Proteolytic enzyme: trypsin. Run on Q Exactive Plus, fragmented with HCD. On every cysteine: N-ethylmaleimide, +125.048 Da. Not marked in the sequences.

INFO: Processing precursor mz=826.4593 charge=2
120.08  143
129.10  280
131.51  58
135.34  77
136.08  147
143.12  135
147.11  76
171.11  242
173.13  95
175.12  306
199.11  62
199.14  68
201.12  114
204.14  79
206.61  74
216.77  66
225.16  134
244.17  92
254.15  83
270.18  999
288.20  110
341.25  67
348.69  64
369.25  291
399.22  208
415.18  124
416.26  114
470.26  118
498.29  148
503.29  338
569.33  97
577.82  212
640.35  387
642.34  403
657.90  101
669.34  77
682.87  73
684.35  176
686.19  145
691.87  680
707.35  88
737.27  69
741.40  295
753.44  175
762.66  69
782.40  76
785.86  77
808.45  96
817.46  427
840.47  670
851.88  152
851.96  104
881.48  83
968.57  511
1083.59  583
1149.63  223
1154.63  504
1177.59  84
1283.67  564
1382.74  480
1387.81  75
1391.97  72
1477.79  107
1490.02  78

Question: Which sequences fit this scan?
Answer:
- GLVVEADKSIHSQLR, 0.99

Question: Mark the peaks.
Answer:
  175.12 y1
  288.20 y2
  416.26 y3
  503.29 y4
  640.35 y5
  753.44 y6
  840.47 y7
  968.57 y8
  1083.59 y9
  1154.63 y10
  577.82 y10++
  1283.67 y11
  642.34 y11++
  1382.74 y12
  691.87 y12++
  741.40 y13++
  171.11 b2
  270.18 b3
  369.25 b4
  498.29 b5
  569.33 b6
  684.35 b7
  1149.63 b11
  682.87 b13++
  1477.79 b14
  881.48 b9-H2O
  143.12 a2
  341.25 a4
  817.46 precursor-H2O++
  173.13 internal-SI-CO
  199.14 internal-VV
  201.12 internal-SI
  399.22 internal-VVEA
  415.18 internal-VEAD

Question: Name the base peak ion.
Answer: At m/z 270.18 the ion is b3, which denotes the first 3 residues (GLV), charge 1+.

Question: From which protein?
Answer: Dynein heavy chain, cytoplasmic (Dhc64C, P37276), residues 122 to 136.